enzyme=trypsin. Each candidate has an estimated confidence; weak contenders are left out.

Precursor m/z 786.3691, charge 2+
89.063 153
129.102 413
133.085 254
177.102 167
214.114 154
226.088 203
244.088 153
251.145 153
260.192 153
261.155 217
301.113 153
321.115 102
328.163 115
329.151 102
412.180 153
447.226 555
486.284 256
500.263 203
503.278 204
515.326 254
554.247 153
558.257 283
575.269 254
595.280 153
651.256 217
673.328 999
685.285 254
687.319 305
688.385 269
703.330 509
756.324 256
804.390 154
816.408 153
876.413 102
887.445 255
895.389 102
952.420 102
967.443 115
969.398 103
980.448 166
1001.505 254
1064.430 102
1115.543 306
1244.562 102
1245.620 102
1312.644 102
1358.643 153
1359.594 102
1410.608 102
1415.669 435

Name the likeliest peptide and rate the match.
1. (+57.02)-VGNENNAIQQGENK [85%]
2. something unlisted [15%]

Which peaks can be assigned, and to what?
a1 129.102
y2 261.155
internal-GNE 301.113
b3 328.163
y4 447.226
y5-NH3 558.257
y5 575.269
b6 685.285
y6 703.330
b7 756.324
y7 816.408
y8 887.445
b9-NH3 980.448
y9 1001.505
y10 1115.543
y12 1358.643
y13 1415.669